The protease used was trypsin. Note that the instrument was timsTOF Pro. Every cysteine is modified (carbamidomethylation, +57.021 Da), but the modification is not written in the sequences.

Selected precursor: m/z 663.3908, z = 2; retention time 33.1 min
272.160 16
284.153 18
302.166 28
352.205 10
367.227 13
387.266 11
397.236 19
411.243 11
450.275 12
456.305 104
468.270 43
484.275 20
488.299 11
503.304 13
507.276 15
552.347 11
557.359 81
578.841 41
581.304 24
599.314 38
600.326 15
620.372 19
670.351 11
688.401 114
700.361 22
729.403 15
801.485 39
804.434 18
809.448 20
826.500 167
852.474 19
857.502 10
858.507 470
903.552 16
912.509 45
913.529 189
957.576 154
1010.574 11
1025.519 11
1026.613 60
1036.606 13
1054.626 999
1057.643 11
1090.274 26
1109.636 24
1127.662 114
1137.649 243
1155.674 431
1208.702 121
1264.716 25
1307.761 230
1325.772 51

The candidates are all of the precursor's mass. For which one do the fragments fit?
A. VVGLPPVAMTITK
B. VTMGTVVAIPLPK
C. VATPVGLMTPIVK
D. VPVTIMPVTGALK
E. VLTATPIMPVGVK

C; VATPVGLMTPIVK. A count of matched b and y ions gives 1 for A, 0 for B, 8 for C, 0 for D and 0 for E.

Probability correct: 99%
Fragment ions: 1054.626 = y10, 858.507 = y8, 1155.674 = y11, 957.576 = y9, 1208.702 = y12-H2O, 688.401 = y6, 557.359 = y5, 1325.772 = p, 801.485 = y7, 599.314 = int. PVGLMT, 620.372 = b7-H2O, 272.160 = b3